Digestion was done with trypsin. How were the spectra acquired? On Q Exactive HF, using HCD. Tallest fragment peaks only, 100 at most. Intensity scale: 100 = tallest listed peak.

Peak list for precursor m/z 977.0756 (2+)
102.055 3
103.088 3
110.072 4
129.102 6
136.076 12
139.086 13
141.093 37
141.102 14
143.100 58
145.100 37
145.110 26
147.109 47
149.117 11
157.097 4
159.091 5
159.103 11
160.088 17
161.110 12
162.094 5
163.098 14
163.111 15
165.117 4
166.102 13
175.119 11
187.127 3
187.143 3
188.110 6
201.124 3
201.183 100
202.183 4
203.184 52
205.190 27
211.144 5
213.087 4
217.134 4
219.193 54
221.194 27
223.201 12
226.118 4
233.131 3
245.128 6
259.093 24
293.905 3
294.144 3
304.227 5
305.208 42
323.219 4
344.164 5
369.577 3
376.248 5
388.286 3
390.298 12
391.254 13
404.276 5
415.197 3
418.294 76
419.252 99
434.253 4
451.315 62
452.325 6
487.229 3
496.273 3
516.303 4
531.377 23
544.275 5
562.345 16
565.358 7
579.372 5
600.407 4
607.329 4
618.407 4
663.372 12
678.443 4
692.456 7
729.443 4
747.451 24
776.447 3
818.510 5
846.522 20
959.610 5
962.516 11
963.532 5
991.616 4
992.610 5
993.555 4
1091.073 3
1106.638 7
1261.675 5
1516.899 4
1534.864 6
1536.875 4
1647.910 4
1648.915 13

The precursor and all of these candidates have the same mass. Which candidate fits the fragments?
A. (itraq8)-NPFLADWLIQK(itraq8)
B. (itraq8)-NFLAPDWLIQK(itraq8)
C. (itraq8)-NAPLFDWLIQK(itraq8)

A: (itraq8)-NPFLADWLIQK(itraq8). b and y ions matched in the spectrum: 12 for A, 9 for B and 9 for C.

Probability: 99%
Marked peaks: 451.315 [y1]; 579.372 [y2]; 692.456 [y3]; 991.616 [y5]; 1106.638 [y6]; 1534.864 [y10]; 419.252 [b1]; 516.303 [b2]; 663.372 [b3]; 776.447 [b4]; 962.516 [b6]; 1261.675 [b8]; 562.345 [y2-17]; 391.254 [a1]; 544.275 [PFLAD internal]; 159.091 [imm W]; 305.208 [intact tag]
Apparently also in the isolation window: (itraq8)-ILSEVLGEELNK(itraq8)/2 at m/z 976.57, with 531.377 [b2]; 565.358 [y2]; 618.407 [b3]; 678.443 [y3]; 747.451 [b4]; 846.522 [b5]